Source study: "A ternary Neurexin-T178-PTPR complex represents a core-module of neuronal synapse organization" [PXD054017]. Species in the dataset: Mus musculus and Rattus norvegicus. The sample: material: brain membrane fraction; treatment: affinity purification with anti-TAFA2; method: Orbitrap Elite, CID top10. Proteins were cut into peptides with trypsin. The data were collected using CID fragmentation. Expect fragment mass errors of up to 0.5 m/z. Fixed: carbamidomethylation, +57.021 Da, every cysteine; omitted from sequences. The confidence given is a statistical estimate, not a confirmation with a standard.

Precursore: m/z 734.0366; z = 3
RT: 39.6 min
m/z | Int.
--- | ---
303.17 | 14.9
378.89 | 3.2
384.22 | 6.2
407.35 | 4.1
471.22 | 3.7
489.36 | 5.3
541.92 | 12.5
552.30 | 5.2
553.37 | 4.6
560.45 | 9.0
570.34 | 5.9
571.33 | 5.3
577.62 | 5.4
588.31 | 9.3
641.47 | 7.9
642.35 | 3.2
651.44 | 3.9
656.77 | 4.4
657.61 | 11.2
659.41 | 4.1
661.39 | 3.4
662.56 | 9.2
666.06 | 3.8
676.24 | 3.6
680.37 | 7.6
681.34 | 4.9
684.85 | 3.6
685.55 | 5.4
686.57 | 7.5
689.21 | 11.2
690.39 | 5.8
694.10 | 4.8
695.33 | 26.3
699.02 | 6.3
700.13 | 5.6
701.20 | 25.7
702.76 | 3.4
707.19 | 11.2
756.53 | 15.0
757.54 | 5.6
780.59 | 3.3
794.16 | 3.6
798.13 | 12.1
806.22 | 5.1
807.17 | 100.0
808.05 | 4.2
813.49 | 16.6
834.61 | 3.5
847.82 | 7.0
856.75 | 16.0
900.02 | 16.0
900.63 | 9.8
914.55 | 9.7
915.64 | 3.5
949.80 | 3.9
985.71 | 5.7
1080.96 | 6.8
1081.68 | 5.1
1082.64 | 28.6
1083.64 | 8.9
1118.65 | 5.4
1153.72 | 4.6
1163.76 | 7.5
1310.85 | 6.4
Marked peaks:
y2 +KR: 303.17
y4 +AD: 489.36
y5 +A: 560.45
y6 +V: 659.41
y7 +P: 756.53
y8 +G: 813.49
y8(2+): 407.35
y9 +T: 914.55
y11 +PA: 1082.64
y11(2+): 541.92
y12 +A: 1153.72
y16(2+): 807.17
y18(2+) +SV: 900.02
y20(3+) +GN: 657.61
b6: 588.31
b11: 1118.65
y16-H2O(2+): 798.13
b4-H2O: 384.22
b6-H2O: 570.34
y17(2+) or b18(2+): 856.75
y7 13C: 757.54
y9 13C: 915.64
y11 13C: 1083.64
Best candidate: DDGNSVFPSKAPATGPVAADKR
Confidence: 99%
Precursor mass error: -1.8 ppm
Matched intensity: 55%
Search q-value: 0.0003
Protein's organism: Mus musculus
Observed mass: 2199.088 Da
Stretches of unproven order: G3-N4, S5-V6, F7-K10, P12-A13, A19-D20, K21-R22